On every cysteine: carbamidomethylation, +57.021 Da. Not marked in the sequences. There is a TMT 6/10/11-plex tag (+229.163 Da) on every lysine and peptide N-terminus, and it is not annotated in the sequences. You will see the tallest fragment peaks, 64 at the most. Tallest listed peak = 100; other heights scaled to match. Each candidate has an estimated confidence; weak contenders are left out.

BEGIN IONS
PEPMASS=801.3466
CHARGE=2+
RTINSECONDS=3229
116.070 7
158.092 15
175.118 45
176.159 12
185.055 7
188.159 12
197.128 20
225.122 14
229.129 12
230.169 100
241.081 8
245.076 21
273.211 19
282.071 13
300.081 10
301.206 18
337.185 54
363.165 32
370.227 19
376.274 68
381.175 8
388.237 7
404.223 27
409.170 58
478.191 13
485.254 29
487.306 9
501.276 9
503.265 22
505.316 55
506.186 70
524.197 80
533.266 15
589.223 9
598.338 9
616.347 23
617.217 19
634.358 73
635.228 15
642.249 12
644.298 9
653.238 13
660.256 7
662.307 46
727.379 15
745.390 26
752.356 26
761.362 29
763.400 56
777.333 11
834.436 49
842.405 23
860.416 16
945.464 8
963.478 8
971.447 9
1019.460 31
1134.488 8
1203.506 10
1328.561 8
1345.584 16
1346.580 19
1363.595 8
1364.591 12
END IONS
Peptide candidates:
  AS[+79.9663]DLEDEESAAR (confidence 99%)
Elemental formula: C58[13C]4H102N16[15N]O30P
Mass error: -2.1 ppm
Matched intensity: 32%
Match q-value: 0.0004
Protein: Zinc finger CCCH domain-containing protein 18 (ZC3H18, Q86VM9)
Taxon: Homo sapiens
Assignments:
y1	175.12
y4	404.22
y5	533.27
y6	662.31
y7	777.33
y9	1019.46
y10	1134.49
b1	301.21
y1-17	158.09
y2-17	229.13
y6-18	644.30
y11-98	1203.51
b2-98	370.23
b3-98	485.25
b4-98	598.34
b5-98	727.38
b6-98	842.41
b7-98	971.45
a1	273.21
prec-98(2+)	752.36
cleaved tag	230.17

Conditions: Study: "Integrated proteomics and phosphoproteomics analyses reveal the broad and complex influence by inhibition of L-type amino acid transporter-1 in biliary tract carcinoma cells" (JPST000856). The specimen is from Homo sapiens. The sample: strain: KKU-100; material: biliary tract cancer cells; extract: IMAC phosphopeptide enrichment. The peptides result from digestion with trypsin. Instrument = Q Exactive.